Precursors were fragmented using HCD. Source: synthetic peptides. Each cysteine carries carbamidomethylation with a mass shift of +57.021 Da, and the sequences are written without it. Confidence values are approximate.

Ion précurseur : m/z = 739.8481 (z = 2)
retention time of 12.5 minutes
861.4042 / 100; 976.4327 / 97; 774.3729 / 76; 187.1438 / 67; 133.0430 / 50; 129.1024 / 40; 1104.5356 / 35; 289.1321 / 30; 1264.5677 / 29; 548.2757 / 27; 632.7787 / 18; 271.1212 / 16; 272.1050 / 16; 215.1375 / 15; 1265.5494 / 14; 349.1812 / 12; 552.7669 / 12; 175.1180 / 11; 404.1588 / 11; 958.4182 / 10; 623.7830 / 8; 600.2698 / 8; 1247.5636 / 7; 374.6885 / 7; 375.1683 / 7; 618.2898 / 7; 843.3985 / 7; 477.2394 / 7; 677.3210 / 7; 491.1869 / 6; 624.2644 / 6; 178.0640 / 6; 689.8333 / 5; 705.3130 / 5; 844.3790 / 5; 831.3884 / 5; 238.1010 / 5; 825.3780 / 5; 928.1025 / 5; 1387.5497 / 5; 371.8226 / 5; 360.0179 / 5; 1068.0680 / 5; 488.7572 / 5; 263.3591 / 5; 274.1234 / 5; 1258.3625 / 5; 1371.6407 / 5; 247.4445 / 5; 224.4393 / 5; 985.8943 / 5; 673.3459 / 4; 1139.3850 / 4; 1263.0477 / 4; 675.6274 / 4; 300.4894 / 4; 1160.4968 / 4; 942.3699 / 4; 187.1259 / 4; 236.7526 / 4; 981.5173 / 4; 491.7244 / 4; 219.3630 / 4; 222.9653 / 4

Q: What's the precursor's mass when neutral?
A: M = (m/z − 1.00728) × 2 = 1477.682 Da.

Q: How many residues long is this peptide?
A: Length: 13 residues.

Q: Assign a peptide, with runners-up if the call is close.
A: TLCKDSPEAQSSR (prob. 99%)

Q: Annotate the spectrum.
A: {"y1": 175.1180, "y3": 349.1812, "y4": 477.2394, "y5": 548.2757, "y6": 677.3210, "y7": 774.3729, "y8": 861.4042, "y9": 976.4327, "y10": 1104.5356, "y10²⁺": 552.7669, "y11": 1264.5677, "y11²⁺": 632.7787, "b2": 215.1375, "b3": 375.1683, "b5": 618.2898, "b6": 705.3130, "y8-H2O": 843.3985, "y8-NH3": 844.3790, "y9-H2O": 958.4182, "y11-H2O²⁺": 623.7830, "y11-NH3²⁺": 624.2644, "b5-H2O": 600.2698, "a2": 187.1438, "int(LC)": 274.1234, "int(CK)": 289.1321, "int(CKD)": 404.1588, "int(CKDS)": 491.1869, "imm(C(cam))": 133.0430}